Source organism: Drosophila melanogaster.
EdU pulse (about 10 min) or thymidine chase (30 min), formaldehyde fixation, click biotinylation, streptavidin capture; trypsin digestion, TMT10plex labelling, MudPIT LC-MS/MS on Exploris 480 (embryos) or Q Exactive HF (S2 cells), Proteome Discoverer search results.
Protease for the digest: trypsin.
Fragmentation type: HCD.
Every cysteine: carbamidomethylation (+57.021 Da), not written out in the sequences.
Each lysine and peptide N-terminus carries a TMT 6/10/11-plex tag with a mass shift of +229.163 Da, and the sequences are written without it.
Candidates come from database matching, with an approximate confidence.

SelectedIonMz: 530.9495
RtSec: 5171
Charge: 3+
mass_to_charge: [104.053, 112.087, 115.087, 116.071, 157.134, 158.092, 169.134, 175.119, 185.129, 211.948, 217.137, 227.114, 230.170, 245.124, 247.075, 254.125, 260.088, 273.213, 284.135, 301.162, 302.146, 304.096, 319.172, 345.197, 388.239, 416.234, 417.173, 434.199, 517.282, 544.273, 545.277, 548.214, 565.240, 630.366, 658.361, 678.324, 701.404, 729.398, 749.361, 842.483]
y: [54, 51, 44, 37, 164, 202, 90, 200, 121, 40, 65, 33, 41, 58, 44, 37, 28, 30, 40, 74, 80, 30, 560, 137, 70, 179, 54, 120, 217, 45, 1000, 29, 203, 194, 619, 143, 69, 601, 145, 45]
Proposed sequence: DAELAIALMDGSR
P(correct): 99%
Other possibilities: none close
Theoretical neutral mass: 1589.8286 Da
Precursor error: -1.2 ppm
Intensity explained: 92%
Bond coverage: 11 of 12
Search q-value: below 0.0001
Residues whose order the peaks leave open: G11-S12
Assignments:
104.053  Imm-M
112.087  Imm-R-NH3
157.134  internal LA-CO
158.092  y1-NH3+
175.119  y1+
185.129  internal LA
230.170  tag ion
245.124  y2-NH3+
247.075  internal MD
260.088  internal DGS
301.162  y3-H2O+
302.146  y3-NH3+
304.096  internal MDG
319.172  y3+
345.197  b1+
388.239  a2+
416.234  b2+
417.173  y4-NH3+
434.199  y4+
517.282  a3+
545.277  b3+
548.214  y5-NH3+
565.240  y5+
630.366  a4+
658.361  b4+
678.324  y6+
701.404  a5+
729.398  b5+
749.361  y7+
842.483  b6+